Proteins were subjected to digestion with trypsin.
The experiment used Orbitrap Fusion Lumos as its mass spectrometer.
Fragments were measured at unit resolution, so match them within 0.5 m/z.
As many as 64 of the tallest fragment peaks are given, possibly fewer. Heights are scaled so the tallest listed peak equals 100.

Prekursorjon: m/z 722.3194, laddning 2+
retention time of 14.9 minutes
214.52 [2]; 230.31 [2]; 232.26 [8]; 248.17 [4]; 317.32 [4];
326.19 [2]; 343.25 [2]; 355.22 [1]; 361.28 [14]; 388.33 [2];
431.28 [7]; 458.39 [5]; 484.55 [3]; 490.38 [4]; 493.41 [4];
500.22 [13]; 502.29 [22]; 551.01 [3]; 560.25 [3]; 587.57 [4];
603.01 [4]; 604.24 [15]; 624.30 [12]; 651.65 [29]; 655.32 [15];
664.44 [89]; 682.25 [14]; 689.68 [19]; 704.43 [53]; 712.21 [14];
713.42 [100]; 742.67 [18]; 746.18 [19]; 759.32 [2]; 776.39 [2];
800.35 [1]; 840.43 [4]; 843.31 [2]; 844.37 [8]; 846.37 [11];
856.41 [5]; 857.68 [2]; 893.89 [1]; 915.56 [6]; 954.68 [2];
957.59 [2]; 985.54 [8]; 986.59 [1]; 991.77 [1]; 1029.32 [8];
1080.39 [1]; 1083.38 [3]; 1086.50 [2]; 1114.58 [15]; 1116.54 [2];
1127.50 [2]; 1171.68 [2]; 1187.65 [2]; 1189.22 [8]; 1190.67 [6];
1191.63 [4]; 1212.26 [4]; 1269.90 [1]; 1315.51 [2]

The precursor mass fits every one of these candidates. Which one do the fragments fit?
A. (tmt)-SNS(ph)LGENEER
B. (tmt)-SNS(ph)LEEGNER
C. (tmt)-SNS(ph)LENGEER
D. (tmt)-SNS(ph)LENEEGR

D, that is, (tmt)-SNS(ph)LENEEGR. b and y ion matches: 5 for A, 7 for B, 9 for C and 13 for D.

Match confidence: firm
Labelled peaks: 713.42 [parent-H2O^2]; 742.67 [b5-H3PO4]; 604.24 [y5]; 1114.58 [b8-H3PO4]; 361.28 [y3]; 500.22 [b3-H3PO4]; 846.37 [y7]; 232.26 [y2]; 1029.32 [y9-H3PO4]; 985.54 [b7-H3PO4]; 431.28 [b2]; 915.56 [y8-H3PO4]; 458.39 [y8-H3PO4^2]; 856.41 [b6-H3PO4]; 317.32 [b1]; 490.38 [y4]; 840.43 [b5]; 1083.38 [b7]; 1171.68 [b9-H3PO4]; 986.59 [b7-H3PO4 M+1]